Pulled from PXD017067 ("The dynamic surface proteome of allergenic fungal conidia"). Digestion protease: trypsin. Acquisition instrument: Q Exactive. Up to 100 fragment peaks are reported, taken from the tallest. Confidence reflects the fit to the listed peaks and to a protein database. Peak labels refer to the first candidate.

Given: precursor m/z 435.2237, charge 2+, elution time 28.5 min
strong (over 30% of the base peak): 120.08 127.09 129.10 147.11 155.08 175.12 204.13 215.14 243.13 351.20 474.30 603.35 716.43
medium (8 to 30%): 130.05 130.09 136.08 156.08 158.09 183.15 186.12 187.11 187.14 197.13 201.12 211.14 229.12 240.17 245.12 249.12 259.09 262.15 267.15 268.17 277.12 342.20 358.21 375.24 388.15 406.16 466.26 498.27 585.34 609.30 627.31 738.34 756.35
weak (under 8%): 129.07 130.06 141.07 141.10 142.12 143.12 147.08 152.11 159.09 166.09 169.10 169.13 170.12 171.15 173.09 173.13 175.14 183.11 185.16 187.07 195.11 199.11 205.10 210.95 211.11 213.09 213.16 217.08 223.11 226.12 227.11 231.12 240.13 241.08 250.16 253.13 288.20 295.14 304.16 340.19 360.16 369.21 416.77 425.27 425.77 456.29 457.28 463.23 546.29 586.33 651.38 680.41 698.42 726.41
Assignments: {"120.08": "immonium F", "204.13": "y2", "215.14": "a2", "129.10": "y1-H2O", "351.20": "y3", "243.13": "b2", "147.11": "y1", "498.27": "y4", "186.12": "y2-H2O", "627.31": "y5", "130.09": "y1-NH3", "756.35": "y6", "406.16": "EEF internal", "609.30": "y5-H2O", "187.11": "y2-NH3", "388.15": "EEF-H2O internal", "738.34": "y6-H2O"}
Candidate sequences: {"LEEFFGK": 0.99}
Calculated mass: 868.4331 Da
Precursor error: -0.3 ppm
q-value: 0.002
Peptide ends: one end was not made by the enzyme
Residues the ladder does not order: none